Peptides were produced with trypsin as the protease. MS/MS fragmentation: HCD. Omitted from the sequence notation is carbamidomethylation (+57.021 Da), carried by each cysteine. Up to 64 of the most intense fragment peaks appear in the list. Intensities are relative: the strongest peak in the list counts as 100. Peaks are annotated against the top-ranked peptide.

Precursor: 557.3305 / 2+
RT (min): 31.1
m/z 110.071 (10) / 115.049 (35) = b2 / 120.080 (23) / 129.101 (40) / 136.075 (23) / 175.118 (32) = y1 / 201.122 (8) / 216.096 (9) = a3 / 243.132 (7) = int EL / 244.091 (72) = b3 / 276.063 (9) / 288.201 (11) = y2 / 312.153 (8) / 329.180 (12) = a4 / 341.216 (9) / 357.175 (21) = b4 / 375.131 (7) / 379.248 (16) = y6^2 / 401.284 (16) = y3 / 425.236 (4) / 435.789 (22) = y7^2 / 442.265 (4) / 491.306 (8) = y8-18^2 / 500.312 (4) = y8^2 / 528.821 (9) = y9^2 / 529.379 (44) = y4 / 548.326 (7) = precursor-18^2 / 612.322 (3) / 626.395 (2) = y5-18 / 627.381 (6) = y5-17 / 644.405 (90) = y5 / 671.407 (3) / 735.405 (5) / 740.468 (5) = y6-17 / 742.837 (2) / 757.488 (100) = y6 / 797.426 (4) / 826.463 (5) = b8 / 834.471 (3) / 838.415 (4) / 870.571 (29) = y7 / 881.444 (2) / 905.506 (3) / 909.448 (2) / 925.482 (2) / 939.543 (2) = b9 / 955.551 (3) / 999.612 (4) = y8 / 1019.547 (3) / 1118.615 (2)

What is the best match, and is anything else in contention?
{"GGELLDKILR": "firm, 99%"}